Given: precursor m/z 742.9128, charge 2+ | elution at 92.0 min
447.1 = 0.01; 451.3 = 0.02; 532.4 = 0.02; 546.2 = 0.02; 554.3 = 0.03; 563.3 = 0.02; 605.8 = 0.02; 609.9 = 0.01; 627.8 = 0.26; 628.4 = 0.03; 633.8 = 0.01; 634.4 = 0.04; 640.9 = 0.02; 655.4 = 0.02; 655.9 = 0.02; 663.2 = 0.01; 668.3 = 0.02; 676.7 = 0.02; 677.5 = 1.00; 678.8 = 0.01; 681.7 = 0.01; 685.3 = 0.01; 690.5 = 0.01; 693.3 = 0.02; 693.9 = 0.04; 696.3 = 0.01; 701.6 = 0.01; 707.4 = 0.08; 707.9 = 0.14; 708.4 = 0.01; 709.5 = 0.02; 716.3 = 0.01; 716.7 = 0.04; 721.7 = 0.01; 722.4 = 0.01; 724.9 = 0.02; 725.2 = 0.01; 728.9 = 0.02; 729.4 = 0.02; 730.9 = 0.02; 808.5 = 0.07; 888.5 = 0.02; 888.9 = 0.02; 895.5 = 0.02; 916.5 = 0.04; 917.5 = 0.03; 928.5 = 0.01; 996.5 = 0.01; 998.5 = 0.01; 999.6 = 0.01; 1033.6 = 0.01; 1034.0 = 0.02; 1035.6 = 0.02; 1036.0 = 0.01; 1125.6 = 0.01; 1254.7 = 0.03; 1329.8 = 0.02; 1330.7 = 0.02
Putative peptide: [TMTpro]-FASVVSTEEVL (99%)
Elemental formula: C61[13C]7H110N12[15N]2O22
Mass error: +1.1 ppm
Intensity explained: 44%
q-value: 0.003
Precursor neutral mass: 1483.811 Da
Fragment assignments: y6 677.5 | b5 808.5 | b9 1254.7

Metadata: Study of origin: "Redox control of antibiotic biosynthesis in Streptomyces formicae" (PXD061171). Taxon: Streptomyces formicae. Experimental condition: material: whole-cell biomass; medium: SFM agar; time: 5 days growth. Proteins were subjected to digestion with trypsin. Fragment spectra were generated by CID and measured on Orbitrap Eclipse. Fragment masses are of low resolution, good to about 0.5 m/z.